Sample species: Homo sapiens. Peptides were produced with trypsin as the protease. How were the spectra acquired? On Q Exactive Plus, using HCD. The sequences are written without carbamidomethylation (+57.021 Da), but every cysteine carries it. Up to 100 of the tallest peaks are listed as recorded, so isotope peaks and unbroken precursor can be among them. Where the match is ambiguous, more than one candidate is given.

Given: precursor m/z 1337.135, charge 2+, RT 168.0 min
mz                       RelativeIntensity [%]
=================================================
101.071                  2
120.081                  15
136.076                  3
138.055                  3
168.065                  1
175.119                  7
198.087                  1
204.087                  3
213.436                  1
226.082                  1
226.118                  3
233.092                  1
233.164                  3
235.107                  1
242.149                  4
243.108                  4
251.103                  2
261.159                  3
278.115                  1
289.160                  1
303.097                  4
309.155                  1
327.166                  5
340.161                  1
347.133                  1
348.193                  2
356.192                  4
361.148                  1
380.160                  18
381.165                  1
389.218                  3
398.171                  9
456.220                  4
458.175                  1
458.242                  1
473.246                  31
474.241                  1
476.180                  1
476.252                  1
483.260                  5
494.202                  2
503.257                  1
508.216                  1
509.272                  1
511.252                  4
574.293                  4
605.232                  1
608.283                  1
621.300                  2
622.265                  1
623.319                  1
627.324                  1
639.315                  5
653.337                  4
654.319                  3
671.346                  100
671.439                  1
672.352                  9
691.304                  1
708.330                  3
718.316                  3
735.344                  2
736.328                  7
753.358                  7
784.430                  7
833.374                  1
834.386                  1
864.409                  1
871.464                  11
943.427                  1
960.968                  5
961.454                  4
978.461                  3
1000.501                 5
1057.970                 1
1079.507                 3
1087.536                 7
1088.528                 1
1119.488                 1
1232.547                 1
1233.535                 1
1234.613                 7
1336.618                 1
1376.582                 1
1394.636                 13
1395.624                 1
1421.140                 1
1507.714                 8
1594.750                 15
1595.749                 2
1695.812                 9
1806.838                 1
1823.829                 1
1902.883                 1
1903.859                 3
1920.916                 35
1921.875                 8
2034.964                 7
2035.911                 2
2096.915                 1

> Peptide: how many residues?
Residue count: 23.

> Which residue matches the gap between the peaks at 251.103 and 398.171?
A residue mass of 147.068, that of phenylalanine (F), matches the observed gap of 147.068.

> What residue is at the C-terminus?
The residue is arginine (R).

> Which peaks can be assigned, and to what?
ion	m/z
y1	175.119
y2	289.160
y4	473.246
y5	574.293
y6	671.346
y7	784.430
y8	871.464
y9	1000.501
y10	1087.536
y11	1234.613
y12	1394.636
y13	1507.714
y14	1594.750
y15	1695.812
y16	1823.829
y17	1920.916
y17(2+)	960.968
y18	2034.964
b2	251.103
b3	398.171
b4	511.252
b5	639.315
b6	753.358
b8	978.461
b9	1079.507
y4-17	456.220
y6-18	653.337
y6-17	654.319
y16-17	1806.838
y17-18	1902.883
y17-17	1903.859
b2-18	233.092
b3-18	380.160
b5-18	621.300
b6-18	735.344
b6-17	736.328
b7-17	833.374
b8-17	961.454
a4	483.260
internal-PQ	226.118
internal-FL-28	233.164
internal-SF	235.107
internal-LQ	242.149
internal-QN	243.108
internal-FL	261.159
internal-PQT-18	309.155
internal-PQT	327.166
internal-QNP	340.161
internal-SFL	348.193
internal-LQN	356.192
internal-FLQ	389.218
internal-SFLQ	476.252
internal-FLQN	503.257
Imm-Q	101.071
Imm-F	120.081
Imm-Y	136.076
b3-18 M+1	381.165
y6 M+1	672.352
y14 M+1	1595.749

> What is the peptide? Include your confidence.
YSFLQNPQTSLCFSESIPTPSNR (99%)

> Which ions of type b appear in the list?
b2, b3, b4, b5, b6, b8 and b9.

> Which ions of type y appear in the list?
y1, y2, y4, y5, y6, y7, y8, y9, y10, y11, y12, y13, y14, y15, y16, y17 and y18.